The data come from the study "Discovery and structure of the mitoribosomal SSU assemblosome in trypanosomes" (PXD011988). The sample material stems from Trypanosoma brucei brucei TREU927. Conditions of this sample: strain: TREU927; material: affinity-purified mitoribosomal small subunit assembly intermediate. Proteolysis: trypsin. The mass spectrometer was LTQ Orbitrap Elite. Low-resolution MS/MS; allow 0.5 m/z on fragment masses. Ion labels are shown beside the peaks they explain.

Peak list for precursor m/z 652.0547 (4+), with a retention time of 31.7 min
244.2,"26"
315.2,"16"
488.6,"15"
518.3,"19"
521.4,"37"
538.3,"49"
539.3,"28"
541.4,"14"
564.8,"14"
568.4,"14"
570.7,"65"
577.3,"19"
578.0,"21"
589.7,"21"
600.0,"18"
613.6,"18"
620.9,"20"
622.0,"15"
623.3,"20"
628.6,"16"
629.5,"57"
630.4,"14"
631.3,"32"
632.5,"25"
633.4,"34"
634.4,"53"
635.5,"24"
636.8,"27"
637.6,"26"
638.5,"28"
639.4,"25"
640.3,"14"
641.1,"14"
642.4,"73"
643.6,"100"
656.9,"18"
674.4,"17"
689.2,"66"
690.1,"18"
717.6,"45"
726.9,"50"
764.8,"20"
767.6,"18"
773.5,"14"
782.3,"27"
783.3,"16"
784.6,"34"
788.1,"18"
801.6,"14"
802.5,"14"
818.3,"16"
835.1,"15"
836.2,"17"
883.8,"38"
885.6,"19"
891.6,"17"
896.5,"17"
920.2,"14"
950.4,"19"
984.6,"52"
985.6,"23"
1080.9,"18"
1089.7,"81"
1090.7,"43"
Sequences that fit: unidentified
Neutral mass: 2604.190 Da